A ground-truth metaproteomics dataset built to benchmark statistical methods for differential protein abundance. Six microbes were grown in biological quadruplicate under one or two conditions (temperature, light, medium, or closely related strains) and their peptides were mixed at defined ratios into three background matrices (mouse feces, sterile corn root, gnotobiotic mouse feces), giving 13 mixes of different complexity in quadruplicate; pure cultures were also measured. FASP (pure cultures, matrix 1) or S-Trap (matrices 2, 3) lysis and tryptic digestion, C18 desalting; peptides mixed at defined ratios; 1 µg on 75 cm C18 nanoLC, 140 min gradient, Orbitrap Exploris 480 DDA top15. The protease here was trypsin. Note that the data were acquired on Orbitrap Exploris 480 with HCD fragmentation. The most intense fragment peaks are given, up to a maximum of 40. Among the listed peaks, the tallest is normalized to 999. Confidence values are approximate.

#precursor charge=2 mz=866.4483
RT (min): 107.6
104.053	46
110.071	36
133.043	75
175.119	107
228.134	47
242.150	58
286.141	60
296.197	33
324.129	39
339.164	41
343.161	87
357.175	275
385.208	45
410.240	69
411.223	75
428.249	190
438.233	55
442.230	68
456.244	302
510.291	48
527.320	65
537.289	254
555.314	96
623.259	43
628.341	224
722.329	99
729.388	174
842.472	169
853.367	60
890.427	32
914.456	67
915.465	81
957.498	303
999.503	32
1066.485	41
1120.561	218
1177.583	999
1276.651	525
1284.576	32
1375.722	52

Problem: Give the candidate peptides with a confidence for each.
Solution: AGLDVVGYDITPAAVDR
Posterior probability: 99%

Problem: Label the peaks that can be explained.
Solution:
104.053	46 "unknown"
110.071	36 "unknown"
133.043	75 "unknown"
175.119	107 "y1+"
228.134	47 "unknown"
242.150	58 "b3+"
286.141	60 "internal GLD"
296.197	33 "unknown"
324.129	39 "unknown"
339.164	41 "b4-H2O+"
343.161	87 "unknown"
357.175	275 "b4+"
385.208	45 "internal GLDV"
410.240	69 "unknown"
411.223	75 "unknown"
428.249	190 "a5+"
438.233	55 "b5-H2O+"
442.230	68 "unknown"
456.244	302 "b5+"
510.291	48 "unknown"
527.320	65 "a6+"
537.289	254 "unknown"
555.314	96 "b6+"
623.259	43 "unknown"
628.341	224 "y6+"
722.329	99 "unknown"
729.388	174 "y7+"
842.472	169 "y8+"
853.367	60 "unknown"
890.427	32 "b9+"
914.456	67 "unknown"
915.465	81 "unknown"
957.498	303 "y9+"
999.503	32 "unknown"
1066.485	41 "unknown"
1120.561	218 "y10+"
1177.583	999 "y11+"
1276.651	525 "y12+"
1284.576	32 "unknown"
1375.722	52 "y13+"
Probable second peptide in the scan: DAHPMAVMC[Carbamidomethyl]GC[Carbamidomethyl]VGALSAFYHDSTDITDPHQR (4+, m/z 865.63): b3+ 324.129, y4+ 537.289, b6+ 623.259, b7+ 722.329, b8+ 853.367, y11+ 1284.576